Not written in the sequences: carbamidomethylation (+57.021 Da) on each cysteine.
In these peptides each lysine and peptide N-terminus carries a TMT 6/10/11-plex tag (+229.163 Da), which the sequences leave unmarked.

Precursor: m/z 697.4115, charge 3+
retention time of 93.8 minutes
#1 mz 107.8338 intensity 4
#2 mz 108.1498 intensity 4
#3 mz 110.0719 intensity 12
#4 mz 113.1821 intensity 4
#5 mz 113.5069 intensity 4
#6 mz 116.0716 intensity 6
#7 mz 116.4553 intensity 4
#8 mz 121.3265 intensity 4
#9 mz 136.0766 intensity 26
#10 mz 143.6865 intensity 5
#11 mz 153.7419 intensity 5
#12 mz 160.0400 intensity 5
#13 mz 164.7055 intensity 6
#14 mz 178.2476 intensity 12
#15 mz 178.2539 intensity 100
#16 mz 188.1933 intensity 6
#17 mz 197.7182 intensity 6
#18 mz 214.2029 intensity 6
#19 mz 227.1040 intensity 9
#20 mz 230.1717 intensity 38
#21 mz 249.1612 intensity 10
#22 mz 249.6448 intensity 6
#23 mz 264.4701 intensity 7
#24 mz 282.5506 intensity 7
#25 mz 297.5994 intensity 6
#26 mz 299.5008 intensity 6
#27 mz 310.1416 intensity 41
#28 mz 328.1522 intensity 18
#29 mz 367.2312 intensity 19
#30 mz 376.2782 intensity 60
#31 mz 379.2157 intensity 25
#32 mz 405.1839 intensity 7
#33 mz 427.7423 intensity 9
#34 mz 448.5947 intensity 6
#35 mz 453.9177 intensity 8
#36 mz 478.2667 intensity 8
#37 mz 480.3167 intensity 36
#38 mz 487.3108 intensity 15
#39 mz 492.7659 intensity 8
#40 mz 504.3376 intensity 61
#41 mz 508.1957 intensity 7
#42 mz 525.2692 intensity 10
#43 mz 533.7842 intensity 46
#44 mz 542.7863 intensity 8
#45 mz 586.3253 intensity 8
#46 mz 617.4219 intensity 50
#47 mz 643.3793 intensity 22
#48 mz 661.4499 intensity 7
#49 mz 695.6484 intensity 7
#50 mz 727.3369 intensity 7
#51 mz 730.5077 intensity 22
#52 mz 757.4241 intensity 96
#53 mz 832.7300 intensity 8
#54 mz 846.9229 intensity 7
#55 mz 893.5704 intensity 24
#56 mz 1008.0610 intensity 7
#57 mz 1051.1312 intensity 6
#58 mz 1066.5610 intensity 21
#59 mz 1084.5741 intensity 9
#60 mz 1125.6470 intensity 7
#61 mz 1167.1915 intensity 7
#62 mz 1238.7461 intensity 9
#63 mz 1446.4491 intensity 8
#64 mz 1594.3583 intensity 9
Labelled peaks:
mz,ion
757.4241,b4
504.3376,y2
376.2782,y1
617.4219,y3
533.7842,b7-18^2+
310.1416,int PET-18
230.1717,tag ion
480.3167,b2
136.0766,Imm-Y
379.2157,b4^2+
893.5704,y5
730.5077,y4
643.3793,b3
1066.5610,b7-18
367.2312,b1
328.1522,int PET
487.3108,y2-17
110.0719,Imm-H
227.1040,int PE
1084.5741,b7
427.7423,b5^2+
542.7863,b7^2+
Proposed peptides:
- HLYNPETIYLIQK 99%
Modified residues: only the fixed ones
Molecular formula: C93[13C]8H158N20[15N]2O25
Mass error: +7.1 ppm
Share of listed intensity explained: 64%
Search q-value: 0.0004
From protein: Glutamate synthase (Ferredoxin) (Dhaf_0946, B8FYC2)
Organism: Desulfitobacterium hafniense
Measured neutral mass: 2089.213 Da

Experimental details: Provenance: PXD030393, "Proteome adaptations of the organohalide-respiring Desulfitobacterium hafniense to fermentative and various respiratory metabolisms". The sample was obtained from Desulfitobacterium hafniense DCB-2. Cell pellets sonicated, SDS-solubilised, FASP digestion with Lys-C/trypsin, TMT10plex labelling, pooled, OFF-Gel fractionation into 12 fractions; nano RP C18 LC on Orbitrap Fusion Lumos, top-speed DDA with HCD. Experimental condition: strain: DCB-2; material: cells; extract: OFF-Gel peptide fraction; fraction: 09. The digesting enzyme was trypsin. Spectra from Orbitrap Fusion Lumos, fragmentation method HCD.